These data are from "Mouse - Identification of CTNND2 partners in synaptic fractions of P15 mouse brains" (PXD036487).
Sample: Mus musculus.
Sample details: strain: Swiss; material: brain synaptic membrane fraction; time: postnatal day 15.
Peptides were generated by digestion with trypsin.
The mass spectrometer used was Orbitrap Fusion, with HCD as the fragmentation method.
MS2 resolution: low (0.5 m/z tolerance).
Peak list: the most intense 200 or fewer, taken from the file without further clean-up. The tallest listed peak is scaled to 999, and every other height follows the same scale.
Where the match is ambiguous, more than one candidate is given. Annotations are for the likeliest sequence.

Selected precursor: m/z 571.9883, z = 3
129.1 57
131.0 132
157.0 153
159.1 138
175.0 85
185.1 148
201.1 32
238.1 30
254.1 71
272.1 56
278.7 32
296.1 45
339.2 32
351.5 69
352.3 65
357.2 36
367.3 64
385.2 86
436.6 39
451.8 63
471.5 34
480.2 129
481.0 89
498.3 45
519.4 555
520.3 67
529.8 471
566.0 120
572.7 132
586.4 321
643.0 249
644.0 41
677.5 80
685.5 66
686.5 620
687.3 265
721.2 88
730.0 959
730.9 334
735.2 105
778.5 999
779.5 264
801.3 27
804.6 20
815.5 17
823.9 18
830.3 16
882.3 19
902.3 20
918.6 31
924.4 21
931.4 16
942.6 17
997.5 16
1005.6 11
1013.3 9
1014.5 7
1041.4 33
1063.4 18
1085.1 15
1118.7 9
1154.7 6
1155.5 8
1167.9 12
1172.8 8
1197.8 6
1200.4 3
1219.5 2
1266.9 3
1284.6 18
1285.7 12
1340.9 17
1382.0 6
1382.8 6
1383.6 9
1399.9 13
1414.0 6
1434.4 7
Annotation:
m/z 131.0: a2
m/z 159.1: b2
m/z 175.0: y1
m/z 238.1: b3-H2O
m/z 480.2: y8 2+
m/z 519.4: y14 3+
m/z 529.8: y9 2+
m/z 566.0: precursor-H2O 3+
m/z 586.4: y10 2+
m/z 643.0: y11 2+
m/z 677.5: y12-H2O 2+
m/z 685.5: y5-NH3
m/z 686.5: y12 2+
m/z 721.2: y13-H2O 2+
m/z 730.0: y13 2+
m/z 778.5: y14 2+
m/z 801.3: y6
Peptide candidates:
  GTPSSLLVSAVPHHRR: 99%
Mods: none
Chemical formula: C74H124N26O21
Precursor error: -0.2 ppm
Intensity explained: 64%
Backbone bonds with an ion: 9 of 15
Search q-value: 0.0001
From protein: Myotubularin-related protein 5 (Sbf1, Q6ZPE2)
Organism: Mus musculus